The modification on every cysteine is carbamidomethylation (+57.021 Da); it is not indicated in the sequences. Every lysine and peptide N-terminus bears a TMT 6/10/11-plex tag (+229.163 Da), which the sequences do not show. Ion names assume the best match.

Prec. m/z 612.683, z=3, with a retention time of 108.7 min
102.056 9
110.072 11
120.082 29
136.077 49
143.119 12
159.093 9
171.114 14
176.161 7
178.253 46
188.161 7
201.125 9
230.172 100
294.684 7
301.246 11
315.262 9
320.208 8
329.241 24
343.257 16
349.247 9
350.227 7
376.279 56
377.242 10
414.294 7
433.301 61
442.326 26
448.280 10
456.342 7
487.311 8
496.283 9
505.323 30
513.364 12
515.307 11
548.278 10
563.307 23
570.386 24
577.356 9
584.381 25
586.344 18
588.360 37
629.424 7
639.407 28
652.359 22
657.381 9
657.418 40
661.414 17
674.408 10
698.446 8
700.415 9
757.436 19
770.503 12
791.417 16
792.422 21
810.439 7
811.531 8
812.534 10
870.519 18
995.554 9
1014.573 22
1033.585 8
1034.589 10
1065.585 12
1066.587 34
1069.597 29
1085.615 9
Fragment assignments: y1 +K (376.28) | y2 +E (505.32) | y3 +M[+15.9949] (652.36) | b1 +V (329.24) | b2 +I (442.33) | b3 +Q (570.39) | b4 +S (657.42) | b5 +I (770.50) | b7 +ED (1014.57) | b8 +A (1085.62) | y2-H2O (487.31) | y3-CH4SO (588.36) | b4-H2O (639.41) | a1 (301.25) | a4 (629.42) | Imm-E (102.06) | intact tag (230.17)
Rank 1: VIQSIEDAVM[+15.9949]EK (99%)
Modified residues: oxidation on M10; Chemical formula: C74[13C]8H140N16[15N]2O26S; Share of listed intensity explained: 40%; Backbone bonds with an ion: 10 of 11; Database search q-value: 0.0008; Source protein: Pyruvate phosphate dikinase PEP/pyruvate-binding (Dhaf_3294, B8G2G2); Taxon: Desulfitobacterium hafniense; Stretches of unproven order: E6-D7

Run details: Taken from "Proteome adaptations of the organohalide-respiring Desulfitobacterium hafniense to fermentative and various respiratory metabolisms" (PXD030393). The analysed material came from Desulfitobacterium hafniense DCB-2. Recorded for this sample: strain: DCB-2; material: cells; extract: OFF-Gel peptide fraction; fraction: 01. Protease: trypsin. Instrument used: Orbitrap Fusion Lumos. Fragmentation used: HCD.